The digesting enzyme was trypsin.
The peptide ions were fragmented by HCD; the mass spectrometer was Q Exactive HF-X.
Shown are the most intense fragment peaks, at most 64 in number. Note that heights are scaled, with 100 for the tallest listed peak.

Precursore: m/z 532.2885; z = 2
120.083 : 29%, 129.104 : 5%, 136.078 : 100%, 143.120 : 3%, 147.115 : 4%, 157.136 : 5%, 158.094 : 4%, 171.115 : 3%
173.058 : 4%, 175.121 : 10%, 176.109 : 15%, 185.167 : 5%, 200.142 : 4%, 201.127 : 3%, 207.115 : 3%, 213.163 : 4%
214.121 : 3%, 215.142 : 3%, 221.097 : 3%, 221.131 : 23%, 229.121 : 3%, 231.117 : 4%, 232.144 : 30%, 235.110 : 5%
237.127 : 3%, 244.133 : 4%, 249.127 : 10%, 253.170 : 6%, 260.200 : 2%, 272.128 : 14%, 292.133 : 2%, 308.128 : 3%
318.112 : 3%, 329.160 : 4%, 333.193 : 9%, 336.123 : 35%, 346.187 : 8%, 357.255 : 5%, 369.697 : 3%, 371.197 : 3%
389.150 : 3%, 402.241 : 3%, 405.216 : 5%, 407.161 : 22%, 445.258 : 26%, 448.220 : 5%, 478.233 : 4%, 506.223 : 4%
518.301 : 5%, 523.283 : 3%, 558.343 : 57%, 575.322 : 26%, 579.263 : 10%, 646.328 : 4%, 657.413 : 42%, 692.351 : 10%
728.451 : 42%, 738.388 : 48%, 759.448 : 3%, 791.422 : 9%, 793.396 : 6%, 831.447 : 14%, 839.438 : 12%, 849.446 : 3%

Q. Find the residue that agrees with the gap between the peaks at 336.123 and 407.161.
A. The residue matching the gap of 71.038 is alanine (A), residue mass 71.037.

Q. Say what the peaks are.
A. y1+ (175.12) | y2+ (232.14) | y3+ (346.19) | y4+ (445.26) | y5+ (558.34) | y6+ (657.41) | y7+ (728.45) | b2+ (173.06) | b3+ (336.12) | b4+ (407.16) | y1-NH3+ (158.09) | y3-NH3+ (329.16) | b3-H2O+ (318.11) | b4-H2O+ (389.15) | a3+ (308.13) | precursor-H2O++ (523.28) | AV-CO internal (143.12) | AV internal (171.12) | VI-CO internal (185.17) | YA-CO internal (207.12) | VI internal (213.16) | VN internal (214.12) | GY internal (221.10) | YA internal (235.11) | GYA internal (292.13) | imm Y (136.08)

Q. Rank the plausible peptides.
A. {"DGYAVIVNGR": 0.99}